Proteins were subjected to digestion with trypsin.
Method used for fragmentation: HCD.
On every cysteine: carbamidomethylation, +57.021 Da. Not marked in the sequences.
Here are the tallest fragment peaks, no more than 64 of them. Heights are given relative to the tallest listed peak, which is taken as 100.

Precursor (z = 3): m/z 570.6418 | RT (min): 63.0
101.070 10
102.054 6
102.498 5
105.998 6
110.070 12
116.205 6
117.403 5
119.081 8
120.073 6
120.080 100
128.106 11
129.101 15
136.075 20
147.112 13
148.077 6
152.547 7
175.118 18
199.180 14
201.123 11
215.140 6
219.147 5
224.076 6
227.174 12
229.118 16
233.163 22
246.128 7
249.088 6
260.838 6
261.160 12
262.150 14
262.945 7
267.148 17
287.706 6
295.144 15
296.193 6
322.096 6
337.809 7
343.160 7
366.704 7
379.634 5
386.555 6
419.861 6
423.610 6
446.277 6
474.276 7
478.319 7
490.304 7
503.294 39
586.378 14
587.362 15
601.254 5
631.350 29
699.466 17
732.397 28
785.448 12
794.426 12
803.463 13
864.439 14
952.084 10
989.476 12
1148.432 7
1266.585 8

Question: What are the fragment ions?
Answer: {"101.070": "imm(Q)", "120.080": "imm(F)", "175.118": "y1", "233.163": "a2", "261.160": "b2", "262.150": "y2", "366.704": "y7^2+", "446.277": "y4", "503.294": "y5", "631.350": "y6", "732.397": "y7", "794.426": "b7"}

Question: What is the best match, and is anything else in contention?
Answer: FLTM[Oxidation]LTAIATQGAISR
Certainty: 99%
Alternatives: nothing close

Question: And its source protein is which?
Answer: Neuropilin-2 (NRP2, O60462), residues 335 to 350.

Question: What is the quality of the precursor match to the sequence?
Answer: Taking 570.6467 as the calculated m/z, the error equals -8.5 ppm.